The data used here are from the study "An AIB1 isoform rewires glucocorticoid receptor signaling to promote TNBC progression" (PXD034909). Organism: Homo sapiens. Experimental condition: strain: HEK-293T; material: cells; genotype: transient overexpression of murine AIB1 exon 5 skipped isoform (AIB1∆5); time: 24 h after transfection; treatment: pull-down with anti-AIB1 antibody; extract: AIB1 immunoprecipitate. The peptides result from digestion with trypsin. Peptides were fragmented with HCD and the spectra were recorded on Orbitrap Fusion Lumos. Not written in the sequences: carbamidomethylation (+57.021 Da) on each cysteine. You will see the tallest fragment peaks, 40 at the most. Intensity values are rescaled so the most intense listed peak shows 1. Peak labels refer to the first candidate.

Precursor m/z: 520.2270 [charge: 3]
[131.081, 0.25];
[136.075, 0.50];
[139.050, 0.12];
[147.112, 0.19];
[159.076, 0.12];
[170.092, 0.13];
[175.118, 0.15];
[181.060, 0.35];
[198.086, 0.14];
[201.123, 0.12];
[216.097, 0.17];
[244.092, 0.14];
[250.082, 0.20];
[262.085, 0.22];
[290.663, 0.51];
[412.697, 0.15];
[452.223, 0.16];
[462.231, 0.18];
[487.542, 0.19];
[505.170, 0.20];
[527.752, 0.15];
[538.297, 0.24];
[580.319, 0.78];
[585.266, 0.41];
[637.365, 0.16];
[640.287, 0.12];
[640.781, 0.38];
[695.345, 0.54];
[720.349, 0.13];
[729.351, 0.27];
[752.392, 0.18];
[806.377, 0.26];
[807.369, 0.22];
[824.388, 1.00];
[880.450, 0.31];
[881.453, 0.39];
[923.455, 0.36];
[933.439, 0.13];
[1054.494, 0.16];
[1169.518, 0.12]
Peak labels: 147.112 y1; 131.081 y2²⁺; 580.319 y4; 290.663 y4²⁺; 695.345 y5; 824.388 y6; 412.697 y6²⁺; 923.455 y7; 462.231 y7²⁺; 1054.494 y8; 527.752 y8²⁺; 1169.518 y9; 585.266 y9²⁺; 262.085 b2; 505.170 b4; 806.377 y6-H2O; 640.287 y10-H2O²⁺; 640.781 y10-NH3²⁺; 198.086 b2-CH4SO; 216.097 internal-QD-CO; 244.092 internal-QD; 136.075 imm Y
Match: NM(ox)QDMVEDYRNK
Reliability: 99%
Modifications: oxidation on M2
Mass error: +2.6 ppm
Share of listed intensity explained: 66%
Bond coverage: 9 of 11
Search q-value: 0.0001
Neutral mass: 1557.659 Da